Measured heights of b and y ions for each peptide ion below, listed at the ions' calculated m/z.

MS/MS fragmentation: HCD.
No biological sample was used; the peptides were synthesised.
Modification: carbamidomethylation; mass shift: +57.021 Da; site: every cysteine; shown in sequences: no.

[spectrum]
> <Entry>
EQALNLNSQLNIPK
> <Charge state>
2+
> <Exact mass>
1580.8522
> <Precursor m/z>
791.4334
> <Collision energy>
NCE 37
m/z (Th)  relative abundance  annotation
147.1128  14  y1+
244.1656  100  y2+
258.1085  39  b2+
329.1456  30  b3+
357.2496  9  y3+
442.2296  2  b4+
471.2926  11  y4+
584.3766  7  y5+
627.3643  1  y11++
669.3566  2  b6+
712.4352  3  y6+
799.4672  6  y7+
870.4316  1  b8+
913.5101  8  y8+
1026.5942  4  y9+
1140.6372  6  y10+
1253.7212  2  y11+
1324.7583  2  y12+

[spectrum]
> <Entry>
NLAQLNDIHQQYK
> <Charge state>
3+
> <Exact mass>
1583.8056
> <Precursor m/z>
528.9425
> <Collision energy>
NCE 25
m/z (Th)  relative abundance  annotation
147.1128  2  y1+
228.1343  20  b2+
299.1714  6  b3+
310.1761  3  y2+
352.1797  1  y5++
408.7218  4  y6++
427.2299  1  b4+
438.2347  2  y3+
466.2352  1  y7++
523.2567  7  y8++
540.3140  1  b5+
566.2933  4  y4+
579.7988  17  y9++
638.3256  1  b11++
643.8280  15  y10++
679.3466  100  y11++
703.3522  6  y5+
735.8886  3  y12++
769.3839  1  b7+
816.4363  3  y6+
931.4632  2  y7+
1045.5061  5  y8+
1158.5902  4  y9+

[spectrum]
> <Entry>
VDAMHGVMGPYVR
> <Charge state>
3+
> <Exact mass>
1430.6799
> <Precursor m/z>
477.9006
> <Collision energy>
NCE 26
m/z (Th)  relative abundance  annotation
175.1190  3  y1+
215.1026  12  b2+
219.1290  1  y3++
267.6554  13  y4++
274.1874  2  y2+
277.6232  1  b5++
286.1397  1  b3+
296.1661  5  y5++
306.1339  2  b6++
355.6682  2  b7++
361.6863  2  y6++
421.1884  1  b8++
437.2507  6  y3+
449.6991  1  b9++
508.2607  24  y9++
534.3035  12  y4+
554.2391  1  b5+
573.7810  6  y10++
591.3250  27  y5+
609.2996  35  y11++
611.2606  10  b6+
666.8130  100  y12++
710.3290  11  b7+
722.3654  17  y6+
821.4338  3  y7+
841.3695  2  b8+
878.4553  15  y8+
898.3910  3  b9+
1015.5142  2  y9+
1158.5071  1  b11+

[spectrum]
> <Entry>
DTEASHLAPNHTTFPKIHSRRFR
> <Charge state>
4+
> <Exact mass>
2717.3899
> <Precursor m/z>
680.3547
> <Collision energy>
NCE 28
m/z (Th)  relative abundance  annotation
175.1190  32  y1+
217.0819  25  b2+
346.1245  13  b3+
417.1616  7  b4+
504.1936  5  b5+
561.6498  25  y13+++
587.2678  20  b11++
598.8598  36  y9++
632.0151  54  y15+++
637.7916  33  b12++
655.6941  37  y16+++
672.3940  22  y10++
693.3888  27  y17+++
722.9178  100  y11++
739.0751  43  y18+++
754.3366  16  b7+
768.0858  37  y19+++
773.4417  85  y12++
791.7648  31  y20+++
825.3737  29  b8+
834.7791  28  y21+++
947.5190  26  y15++
1036.4694  20  b10+

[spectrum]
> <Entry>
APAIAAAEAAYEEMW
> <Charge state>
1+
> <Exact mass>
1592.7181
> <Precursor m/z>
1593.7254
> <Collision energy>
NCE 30
m/z (Th)  relative abundance  annotation
169.0972  45  b2+
240.1343  35  b3+
353.2183  83  b4+
424.2554  86  b5+
495.2926  94  b6+
566.3297  51  b7+
695.3723  100  b8+
766.4094  89  b9+
837.4465  49  b10+
1000.5098  7  b11+
1258.5950  7  b13+